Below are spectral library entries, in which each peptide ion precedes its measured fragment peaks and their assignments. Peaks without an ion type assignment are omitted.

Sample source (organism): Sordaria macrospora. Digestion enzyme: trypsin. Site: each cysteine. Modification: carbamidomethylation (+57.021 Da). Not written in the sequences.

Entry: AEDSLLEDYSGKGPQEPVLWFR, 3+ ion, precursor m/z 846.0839
175.119 = 14 "y1"
197.128 = 8 "int. PV"
201.087 = 29 "b2"
201.123 = 23 "int. SL"
226.120 = 8 "int. PQ"
273.157 = 9 "int. SGK"
283.141 = 8 "int. GPQ"
298.141 = 22 "int. DSL-H2O"
316.113 = 16 "b3"
316.153 = 10 "int. DSL"
322.188 = 13 "y2"
385.135 = 16 "b4-H2O"
403.147 = 20 "b4"
488.236 = 16 "a5"
498.220 = 10 "b5-H2O"
508.265 = 20 "y3"
516.230 = 11 "b5"
621.346 = 19 "y4"
817.473 = 100 "y6"
946.509 = 22 "y7"
954.464 = 14 "y16^2"
1002.491 = 6 "y17-NH3^2"
1011.009 = 21 "y17^2"
1171.625 = 31 "y9"
1228.646 = 89 "y10"
1356.740 = 22 "y11"
1413.747 = 25 "y12"
1500.779 = 26 "y13"
1663.858 = 49 "y14"
1778.878 = 33 "y15"
1889.920 = 25 "y16-H2O"
Confidence: high

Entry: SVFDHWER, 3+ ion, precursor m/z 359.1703
110.072 = 24 "imm. H"
112.087 = 2 "imm. R-NH3"
120.081 = 29 "imm. F"
158.092 = 1 "y1-NH3"
159.113 = 100 "a2"
175.119 = 15 "y1"
187.108 = 10 "b2"
225.098 = 2 "int. DH-CO"
235.108 = 4 "int. FD-CO"
253.093 = 7 "int. DH"
263.103 = 2 "int. FD"
296.151 = 2 "int. HW-CO"
304.161 = 9 "y2"
314.153 = 32 "y4^2"
324.145 = 2 "int. HW"
400.163 = 7 "int. FDH"
436.195 = 8 "y6-H2O^2"
445.202 = 19 "y6^2"
473.217 = 1 "y3-NH3"
490.241 = 47 "y3"
627.300 = 24 "y4"
724.315 = 7 "y5-H2O"
742.327 = 32 "y5"
Confidence: high

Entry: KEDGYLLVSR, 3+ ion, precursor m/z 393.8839
84.081 = 22 "imm. K-NH3"
86.097 = 100 "imm. L/I"
136.076 = 21 "imm. Y"
158.093 = 5 "y1-NH3"
175.119 = 19 "y1"
185.165 = 8 "int. LV-CO"
199.180 = 5 "int. LL-CO"
213.160 = 4 "int. LV"
227.176 = 2 "int. LL"
230.150 = 4 "a2"
240.135 = 3 "b2-H2O"
245.124 = 11 "y2-NH3"
258.145 = 6 "b2"
262.151 = 30 "y2"
302.098 = 2 "int. EDG"
336.118 = 6 "int. DGY"
343.205 = 6 "y3-H2O"
344.194 = 4 "y3-NH3"
355.160 = 3 "b3-H2O"
361.220 = 85 "y3"
373.169 = 5 "b3"
412.182 = 4 "b4-H2O"
430.194 = 7 "b4"
449.202 = 2 "int. DGYL"
456.292 = 2 "y4-H2O"
457.279 = 2 "y4-NH3"
465.161 = 2 "int. EDGY"
474.303 = 71 "y4"
565.262 = 9 "a5"
575.247 = 7 "b5-H2O"
593.255 = 46 "b5"
678.347 = 11 "a6"
688.328 = 5 "b6-H2O"
706.340 = 27 "b6"
819.425 = 2 "b7"
Confidence: high

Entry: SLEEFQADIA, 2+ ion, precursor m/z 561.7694
84.045 = 5 "imm. E-H2O"
86.097 = 100 "imm. L/I"
88.039 = 4 "imm. D"
90.055 = 8 "y1"
101.071 = 3 "imm. Q"
120.081 = 7 "imm. F"
173.128 = 30 "a2"
187.072 = 5 "int. AD"
201.123 = 29 "b2"
203.139 = 13 "y2"
229.118 = 4 "int. DI"
241.081 = 1 "int. EE-H2O"
243.134 = 2 "int. LE"
259.090 = 8 "int. EE"
276.134 = 11 "int. FQ"
300.155 = 3 "y3-H2O"
312.154 = 3 "b3-H2O"
315.129 = 9 "int. QAD"
330.167 = 9 "b3"
347.170 = 1 "int. FQA"
387.164 = 6 "int. EFQ-H2O"
388.148 = 3 "int. EEF-H2O"
405.177 = 2 "int. EFQ"
406.159 = 5 "int. EEF"
441.197 = 4 "b4-H2O"
459.209 = 19 "b4"
462.198 = 14 "int. FQAD"
578.281 = 5 "a5"
588.271 = 7 "b5-H2O"
606.275 = 12 "b5"
716.323 = 2 "b6-H2O"
734.330 = 6 "b6"
787.362 = 1 "b7-H2O"
805.369 = 4 "b7"
920.389 = 5 "b8"
Confidence: high